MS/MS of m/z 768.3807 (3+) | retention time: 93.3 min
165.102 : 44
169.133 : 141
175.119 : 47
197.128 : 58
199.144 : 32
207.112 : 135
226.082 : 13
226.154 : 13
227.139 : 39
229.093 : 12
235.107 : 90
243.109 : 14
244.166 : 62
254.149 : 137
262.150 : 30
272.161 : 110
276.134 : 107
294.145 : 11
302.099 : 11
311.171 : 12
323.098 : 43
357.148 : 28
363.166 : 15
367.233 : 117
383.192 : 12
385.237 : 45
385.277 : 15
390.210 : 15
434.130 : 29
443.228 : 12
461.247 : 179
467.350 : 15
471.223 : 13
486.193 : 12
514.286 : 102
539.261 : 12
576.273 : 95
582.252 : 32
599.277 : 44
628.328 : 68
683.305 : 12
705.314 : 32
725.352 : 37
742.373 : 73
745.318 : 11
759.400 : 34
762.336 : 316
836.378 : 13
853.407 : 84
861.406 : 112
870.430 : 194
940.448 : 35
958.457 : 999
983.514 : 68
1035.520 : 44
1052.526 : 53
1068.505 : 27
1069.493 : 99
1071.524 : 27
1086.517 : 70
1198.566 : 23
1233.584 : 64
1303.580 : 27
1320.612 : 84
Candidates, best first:
* (+57.02)-ITLENNQLSFQPVGEDAQSR - 70%
* none of these - 30%
Neutral mass: 2302.120 Da
Fragment ions:
175.119	y1
262.150	y2
390.210	y3
461.247	y4
576.273	y5
705.314	y6
762.336	y7
861.406	y8
958.457	y9
1086.517	y10
1233.584	y11
1320.612	y12
272.161	b2
514.286	b4
628.328	b5
742.373	b6
870.430	b7
983.514	b8
940.448	y9-H2O
471.223	y9-NH3(2+)
1068.505	y10-H2O
1069.493	y10-NH3
1303.580	y12-NH3
254.149	b2-H2O
367.233	b3-H2O
725.352	b6-NH3
853.407	b7-NH3
1052.526	b9-H2O
244.166	a2
169.133	int(PV-CO)
197.128	int(PV)
207.112	int(SF-CO)
229.093	int(NN)
235.107	int(SF)
243.109	int(NQ)
276.134	int(FQ)
302.099	int(GED)
363.166	int(SFQ)
383.192	int(PVGE)
486.193	int(ENNQ)

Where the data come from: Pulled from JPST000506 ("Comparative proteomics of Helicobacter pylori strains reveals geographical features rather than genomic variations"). Experimental condition: organism: Helicobacter pylori. Proteolysis: trypsin.